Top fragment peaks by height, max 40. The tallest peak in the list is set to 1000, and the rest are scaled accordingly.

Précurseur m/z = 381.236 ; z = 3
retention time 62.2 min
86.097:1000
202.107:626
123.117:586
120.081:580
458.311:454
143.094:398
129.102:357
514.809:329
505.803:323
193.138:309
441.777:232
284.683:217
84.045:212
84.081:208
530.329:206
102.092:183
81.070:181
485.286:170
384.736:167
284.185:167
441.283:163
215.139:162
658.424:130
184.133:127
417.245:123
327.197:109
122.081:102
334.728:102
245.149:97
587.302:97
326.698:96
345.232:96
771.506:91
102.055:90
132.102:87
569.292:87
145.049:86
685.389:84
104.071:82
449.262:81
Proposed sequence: LEQLKIERL
Probability correct: 60%
Close rivals: LLAGEKLREL, 40%
Marked peaks, taking the likeliest candidate: 132.102 = y1; 417.245 = y3; 530.329 = y4; 658.424 = y5; 771.506 = y6; 514.809 = y8^2; 505.803 = b8^2; 441.283 = y7-H2O^2; 441.777 = y7-NH3^2; 215.139 = a2; 84.045 = imm E-H2O; 84.081 = imm K-NH3; 86.097 = imm L/I; 102.055 = imm E

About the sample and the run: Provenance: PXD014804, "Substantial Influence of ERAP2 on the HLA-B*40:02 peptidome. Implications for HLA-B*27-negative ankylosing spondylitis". Species: Homo sapiens. The samples were not digested with a protease. Mass spectrometer: Q Exactive. Fragmentation method: HCD.